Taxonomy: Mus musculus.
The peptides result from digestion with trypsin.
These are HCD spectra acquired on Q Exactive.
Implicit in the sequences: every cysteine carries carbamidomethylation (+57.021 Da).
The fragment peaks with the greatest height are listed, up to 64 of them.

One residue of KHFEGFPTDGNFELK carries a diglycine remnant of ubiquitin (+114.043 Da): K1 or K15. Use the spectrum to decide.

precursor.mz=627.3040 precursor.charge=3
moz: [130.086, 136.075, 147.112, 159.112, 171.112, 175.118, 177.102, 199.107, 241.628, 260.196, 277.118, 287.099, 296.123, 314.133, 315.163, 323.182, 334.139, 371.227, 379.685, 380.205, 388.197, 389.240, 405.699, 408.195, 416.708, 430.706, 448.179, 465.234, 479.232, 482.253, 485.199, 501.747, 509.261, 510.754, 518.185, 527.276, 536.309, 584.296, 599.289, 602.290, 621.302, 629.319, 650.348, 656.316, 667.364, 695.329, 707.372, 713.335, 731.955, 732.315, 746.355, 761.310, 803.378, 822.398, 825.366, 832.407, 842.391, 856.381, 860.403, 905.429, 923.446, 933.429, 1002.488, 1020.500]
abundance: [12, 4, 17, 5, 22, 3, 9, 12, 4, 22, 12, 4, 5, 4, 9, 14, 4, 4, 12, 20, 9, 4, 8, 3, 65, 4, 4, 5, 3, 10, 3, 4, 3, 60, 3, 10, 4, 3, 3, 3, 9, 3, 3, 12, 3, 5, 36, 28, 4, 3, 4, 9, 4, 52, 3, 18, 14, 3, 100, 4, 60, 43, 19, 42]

K(gg)HFEGFPTDGNFELK, with K1 as the site. The evidence from y9++ at 510.754, b6 at 860.403 and y8 at 923.446 fits K1 and not K15.

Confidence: very strong
Assigned peaks: y1 = 147.112; y2 = 260.196; y3 = 389.240; y4 = 536.309; y5 = 650.348; y6 = 707.372; y7 = 822.398; y8 = 923.446; y9 = 1020.500; y9++ = 510.754; b2 = 380.205; b3 = 527.276; b4 = 656.316; b5 = 713.335; b6 = 860.403; b6++ = 430.706; b7++ = 479.232; y1-NH3 = 130.086; y3-H2O = 371.227; y8-H2O = 905.429; y9-H2O = 1002.488; y9-H2O++ = 501.747; b3-H2O = 509.261; b5-H2O = 695.329; b6-H2O = 842.391; a6 = 832.407; precursor-H2O+++ = 621.302; internal PT-CO = 171.112; internal PT = 199.107; internal FE = 277.118; internal DGN = 287.099; internal PTD-H2O = 296.123; internal PTD = 314.133; internal FEG = 334.139; internal GNFE = 448.179; internal PTDGN = 485.199